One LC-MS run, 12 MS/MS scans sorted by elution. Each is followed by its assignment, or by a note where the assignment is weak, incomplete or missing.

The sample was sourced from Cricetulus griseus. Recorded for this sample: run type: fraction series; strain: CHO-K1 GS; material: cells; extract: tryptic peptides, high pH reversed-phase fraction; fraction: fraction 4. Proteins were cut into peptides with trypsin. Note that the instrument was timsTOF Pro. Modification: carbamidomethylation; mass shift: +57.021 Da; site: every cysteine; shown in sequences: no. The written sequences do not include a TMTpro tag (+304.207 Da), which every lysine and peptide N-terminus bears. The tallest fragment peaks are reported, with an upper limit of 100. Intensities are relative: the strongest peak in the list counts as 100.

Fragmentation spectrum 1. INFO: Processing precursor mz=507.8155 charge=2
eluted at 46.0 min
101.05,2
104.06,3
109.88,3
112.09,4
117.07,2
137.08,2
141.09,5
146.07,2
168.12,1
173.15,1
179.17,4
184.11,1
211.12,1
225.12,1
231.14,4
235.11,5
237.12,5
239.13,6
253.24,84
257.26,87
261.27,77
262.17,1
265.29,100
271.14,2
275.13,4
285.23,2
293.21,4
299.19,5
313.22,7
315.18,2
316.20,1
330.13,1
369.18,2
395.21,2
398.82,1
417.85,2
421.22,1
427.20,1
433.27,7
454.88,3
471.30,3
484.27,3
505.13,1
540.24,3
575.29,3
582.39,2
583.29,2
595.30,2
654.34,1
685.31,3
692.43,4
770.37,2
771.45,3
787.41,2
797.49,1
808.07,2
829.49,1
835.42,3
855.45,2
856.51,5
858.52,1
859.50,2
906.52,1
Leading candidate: no confident match

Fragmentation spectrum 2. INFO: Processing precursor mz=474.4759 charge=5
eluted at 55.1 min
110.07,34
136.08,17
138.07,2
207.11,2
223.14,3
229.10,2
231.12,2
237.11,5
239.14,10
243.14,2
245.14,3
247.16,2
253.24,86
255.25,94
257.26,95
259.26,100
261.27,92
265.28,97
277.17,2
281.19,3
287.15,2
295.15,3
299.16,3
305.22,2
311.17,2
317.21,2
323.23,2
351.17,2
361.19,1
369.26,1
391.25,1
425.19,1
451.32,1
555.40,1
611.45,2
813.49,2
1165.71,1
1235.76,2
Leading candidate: none found

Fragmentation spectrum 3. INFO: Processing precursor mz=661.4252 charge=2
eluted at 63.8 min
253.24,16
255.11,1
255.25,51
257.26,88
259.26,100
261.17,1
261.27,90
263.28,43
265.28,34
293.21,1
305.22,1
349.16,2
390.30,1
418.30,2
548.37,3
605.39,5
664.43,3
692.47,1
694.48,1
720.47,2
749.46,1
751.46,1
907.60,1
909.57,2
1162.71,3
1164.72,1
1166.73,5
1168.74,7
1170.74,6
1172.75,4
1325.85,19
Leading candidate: none found

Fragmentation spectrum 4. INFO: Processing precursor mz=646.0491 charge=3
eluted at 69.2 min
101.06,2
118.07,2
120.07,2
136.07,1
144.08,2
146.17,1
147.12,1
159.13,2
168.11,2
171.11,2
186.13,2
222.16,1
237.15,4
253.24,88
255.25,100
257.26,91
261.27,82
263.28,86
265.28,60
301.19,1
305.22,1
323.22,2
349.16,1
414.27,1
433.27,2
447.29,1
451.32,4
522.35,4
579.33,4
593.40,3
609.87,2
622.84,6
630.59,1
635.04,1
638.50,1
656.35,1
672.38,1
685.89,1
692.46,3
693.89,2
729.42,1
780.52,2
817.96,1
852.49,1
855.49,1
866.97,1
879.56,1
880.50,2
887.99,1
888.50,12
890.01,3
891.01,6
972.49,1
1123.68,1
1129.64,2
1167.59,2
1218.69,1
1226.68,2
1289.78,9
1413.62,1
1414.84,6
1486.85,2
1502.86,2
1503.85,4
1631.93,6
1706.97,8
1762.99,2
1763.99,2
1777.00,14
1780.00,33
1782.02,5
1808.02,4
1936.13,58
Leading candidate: unassigned

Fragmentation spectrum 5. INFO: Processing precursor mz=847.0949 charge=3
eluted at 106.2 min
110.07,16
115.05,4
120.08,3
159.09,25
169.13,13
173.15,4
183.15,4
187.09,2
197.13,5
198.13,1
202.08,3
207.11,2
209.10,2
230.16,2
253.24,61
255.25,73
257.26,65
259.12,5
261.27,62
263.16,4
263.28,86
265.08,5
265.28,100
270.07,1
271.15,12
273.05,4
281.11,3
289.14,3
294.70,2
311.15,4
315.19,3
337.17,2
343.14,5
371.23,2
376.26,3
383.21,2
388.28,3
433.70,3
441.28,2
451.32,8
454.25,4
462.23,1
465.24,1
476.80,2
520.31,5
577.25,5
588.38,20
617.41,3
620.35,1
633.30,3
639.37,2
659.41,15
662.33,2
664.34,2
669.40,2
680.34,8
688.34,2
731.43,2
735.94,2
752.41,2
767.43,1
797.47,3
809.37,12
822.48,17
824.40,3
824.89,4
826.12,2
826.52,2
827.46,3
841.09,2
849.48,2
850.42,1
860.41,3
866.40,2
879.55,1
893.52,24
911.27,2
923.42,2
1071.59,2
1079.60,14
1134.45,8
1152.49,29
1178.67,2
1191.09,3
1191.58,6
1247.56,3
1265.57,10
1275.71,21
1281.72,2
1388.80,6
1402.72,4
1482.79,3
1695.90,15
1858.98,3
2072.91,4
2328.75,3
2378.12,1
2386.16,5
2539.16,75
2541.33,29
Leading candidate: unassigned

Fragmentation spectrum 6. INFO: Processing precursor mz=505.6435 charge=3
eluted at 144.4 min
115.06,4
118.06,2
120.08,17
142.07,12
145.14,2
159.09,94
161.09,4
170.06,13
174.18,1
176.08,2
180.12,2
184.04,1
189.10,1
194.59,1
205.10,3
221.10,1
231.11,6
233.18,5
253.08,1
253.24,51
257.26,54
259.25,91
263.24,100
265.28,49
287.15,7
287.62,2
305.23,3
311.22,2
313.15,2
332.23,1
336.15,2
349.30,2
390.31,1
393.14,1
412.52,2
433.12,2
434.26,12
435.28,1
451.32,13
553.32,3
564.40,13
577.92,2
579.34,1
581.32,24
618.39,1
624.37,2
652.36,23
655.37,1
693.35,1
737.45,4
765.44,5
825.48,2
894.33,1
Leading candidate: EFALWLK [medium]
Matched peaks: F immonium (120.08), W immonium (159.09), b(1) (434.26), y(1) (451.32), a(2) (553.32), y(2) (564.40), b(2) (581.32), a(3) (624.37), b(3) (652.36), a(4) (737.45), b(4) (765.44)

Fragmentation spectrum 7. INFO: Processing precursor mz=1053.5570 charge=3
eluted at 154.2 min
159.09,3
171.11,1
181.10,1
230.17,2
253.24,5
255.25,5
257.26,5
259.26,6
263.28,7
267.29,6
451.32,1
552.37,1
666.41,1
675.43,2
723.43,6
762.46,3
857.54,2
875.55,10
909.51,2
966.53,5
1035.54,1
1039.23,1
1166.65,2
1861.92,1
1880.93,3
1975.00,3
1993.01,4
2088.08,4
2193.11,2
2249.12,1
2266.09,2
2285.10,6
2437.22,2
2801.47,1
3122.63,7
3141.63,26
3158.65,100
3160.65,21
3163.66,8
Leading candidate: no confident match

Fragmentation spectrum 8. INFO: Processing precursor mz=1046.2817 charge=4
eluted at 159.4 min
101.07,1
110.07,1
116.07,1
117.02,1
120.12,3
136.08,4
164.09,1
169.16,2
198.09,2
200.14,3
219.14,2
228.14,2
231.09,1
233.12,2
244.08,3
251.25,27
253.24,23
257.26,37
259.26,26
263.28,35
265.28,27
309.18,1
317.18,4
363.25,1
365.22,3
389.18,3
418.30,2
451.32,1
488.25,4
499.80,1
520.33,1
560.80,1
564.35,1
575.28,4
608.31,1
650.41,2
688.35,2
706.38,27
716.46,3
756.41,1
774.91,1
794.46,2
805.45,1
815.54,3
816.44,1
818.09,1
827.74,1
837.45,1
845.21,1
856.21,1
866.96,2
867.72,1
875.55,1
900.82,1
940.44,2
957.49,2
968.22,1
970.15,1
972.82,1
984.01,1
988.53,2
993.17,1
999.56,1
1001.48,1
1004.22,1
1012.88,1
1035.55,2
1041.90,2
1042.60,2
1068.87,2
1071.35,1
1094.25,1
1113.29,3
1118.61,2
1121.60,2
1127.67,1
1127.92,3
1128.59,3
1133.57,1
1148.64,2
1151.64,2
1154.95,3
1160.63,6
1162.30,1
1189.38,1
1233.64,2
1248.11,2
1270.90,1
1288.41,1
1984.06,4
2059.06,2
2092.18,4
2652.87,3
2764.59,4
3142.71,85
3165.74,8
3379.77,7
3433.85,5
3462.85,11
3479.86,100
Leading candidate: not identified

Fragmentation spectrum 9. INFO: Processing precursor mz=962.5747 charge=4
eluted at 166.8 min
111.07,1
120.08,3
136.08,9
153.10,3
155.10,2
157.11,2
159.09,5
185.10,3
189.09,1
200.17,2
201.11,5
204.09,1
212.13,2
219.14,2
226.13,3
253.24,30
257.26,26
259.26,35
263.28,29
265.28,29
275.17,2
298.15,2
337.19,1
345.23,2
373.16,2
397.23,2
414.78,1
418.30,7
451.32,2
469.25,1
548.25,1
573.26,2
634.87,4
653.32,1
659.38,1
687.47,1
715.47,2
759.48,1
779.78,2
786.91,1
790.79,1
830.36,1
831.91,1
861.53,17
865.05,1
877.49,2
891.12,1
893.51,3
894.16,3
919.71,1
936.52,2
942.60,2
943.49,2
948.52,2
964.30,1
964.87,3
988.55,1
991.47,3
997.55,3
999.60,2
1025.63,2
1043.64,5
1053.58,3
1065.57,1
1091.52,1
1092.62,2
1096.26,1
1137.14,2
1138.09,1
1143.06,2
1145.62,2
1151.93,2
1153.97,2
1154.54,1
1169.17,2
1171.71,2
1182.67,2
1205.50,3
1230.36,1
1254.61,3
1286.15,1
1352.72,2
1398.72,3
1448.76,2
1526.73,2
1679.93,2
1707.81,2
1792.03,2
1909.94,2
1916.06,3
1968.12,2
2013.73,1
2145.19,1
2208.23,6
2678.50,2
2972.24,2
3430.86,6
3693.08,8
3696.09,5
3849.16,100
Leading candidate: no peptide assigned

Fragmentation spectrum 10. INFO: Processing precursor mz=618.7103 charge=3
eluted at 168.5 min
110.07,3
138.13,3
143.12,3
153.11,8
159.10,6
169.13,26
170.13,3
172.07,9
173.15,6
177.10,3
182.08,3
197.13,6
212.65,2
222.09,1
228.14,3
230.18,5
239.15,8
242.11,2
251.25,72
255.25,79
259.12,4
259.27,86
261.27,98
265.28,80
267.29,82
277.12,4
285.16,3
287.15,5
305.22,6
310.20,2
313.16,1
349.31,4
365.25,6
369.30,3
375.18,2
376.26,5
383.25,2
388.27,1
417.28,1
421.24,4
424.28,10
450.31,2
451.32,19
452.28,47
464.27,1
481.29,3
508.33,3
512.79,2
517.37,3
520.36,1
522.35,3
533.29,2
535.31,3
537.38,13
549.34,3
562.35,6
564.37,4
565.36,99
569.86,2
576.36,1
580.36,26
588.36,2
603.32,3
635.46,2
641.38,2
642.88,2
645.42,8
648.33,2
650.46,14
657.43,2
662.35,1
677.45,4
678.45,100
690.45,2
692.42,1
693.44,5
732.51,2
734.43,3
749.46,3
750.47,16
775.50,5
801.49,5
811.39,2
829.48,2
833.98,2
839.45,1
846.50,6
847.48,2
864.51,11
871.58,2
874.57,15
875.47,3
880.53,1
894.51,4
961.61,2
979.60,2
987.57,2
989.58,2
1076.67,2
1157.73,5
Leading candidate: none found
Some peaks fit a peptide that may have been co-isolated: FLIPVLNGLEK/3 at m/z 617.72, with y(1) (451.32), b(2) (565.36), y(2) (580.36), b(3) (678.45), y(4) (750.47), b(4) (775.50), y(5) (864.51), b(5) (874.57), y(7) (1076.67)

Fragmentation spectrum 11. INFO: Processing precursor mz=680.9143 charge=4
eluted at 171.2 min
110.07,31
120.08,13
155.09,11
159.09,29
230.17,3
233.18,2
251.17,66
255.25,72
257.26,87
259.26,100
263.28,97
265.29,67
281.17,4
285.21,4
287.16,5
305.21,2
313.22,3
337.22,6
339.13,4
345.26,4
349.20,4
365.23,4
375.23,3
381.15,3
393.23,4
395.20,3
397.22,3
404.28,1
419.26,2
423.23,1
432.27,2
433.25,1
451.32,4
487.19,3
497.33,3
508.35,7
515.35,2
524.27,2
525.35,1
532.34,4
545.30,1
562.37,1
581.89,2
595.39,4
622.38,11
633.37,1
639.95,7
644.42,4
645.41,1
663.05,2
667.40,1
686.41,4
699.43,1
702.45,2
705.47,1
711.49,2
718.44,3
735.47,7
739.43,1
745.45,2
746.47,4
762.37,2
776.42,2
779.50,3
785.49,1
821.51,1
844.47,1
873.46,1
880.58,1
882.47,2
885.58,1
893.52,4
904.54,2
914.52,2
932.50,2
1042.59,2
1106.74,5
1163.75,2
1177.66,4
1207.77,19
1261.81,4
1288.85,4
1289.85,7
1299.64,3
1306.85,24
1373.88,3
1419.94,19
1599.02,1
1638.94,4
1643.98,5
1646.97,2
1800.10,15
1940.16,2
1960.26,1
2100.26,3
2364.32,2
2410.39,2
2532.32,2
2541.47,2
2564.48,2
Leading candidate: unknown

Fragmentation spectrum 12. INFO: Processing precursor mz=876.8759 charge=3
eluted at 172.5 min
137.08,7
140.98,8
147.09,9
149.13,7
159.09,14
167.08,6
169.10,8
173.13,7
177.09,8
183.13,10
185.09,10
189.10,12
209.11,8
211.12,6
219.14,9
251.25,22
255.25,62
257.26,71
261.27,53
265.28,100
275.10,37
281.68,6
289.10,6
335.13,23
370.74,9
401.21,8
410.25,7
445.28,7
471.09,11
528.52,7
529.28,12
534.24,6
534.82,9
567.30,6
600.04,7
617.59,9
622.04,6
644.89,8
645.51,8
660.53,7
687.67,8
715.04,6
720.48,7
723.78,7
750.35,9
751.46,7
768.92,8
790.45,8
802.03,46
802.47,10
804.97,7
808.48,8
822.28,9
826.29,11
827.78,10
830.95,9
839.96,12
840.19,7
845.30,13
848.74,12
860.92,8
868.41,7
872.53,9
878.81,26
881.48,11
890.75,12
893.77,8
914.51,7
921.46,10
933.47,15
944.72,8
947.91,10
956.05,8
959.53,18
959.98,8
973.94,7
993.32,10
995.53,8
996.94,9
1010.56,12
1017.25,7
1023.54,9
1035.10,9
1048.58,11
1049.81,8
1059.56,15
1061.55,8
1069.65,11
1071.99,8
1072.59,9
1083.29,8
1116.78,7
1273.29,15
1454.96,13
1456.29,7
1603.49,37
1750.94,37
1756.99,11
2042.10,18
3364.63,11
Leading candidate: no reliable match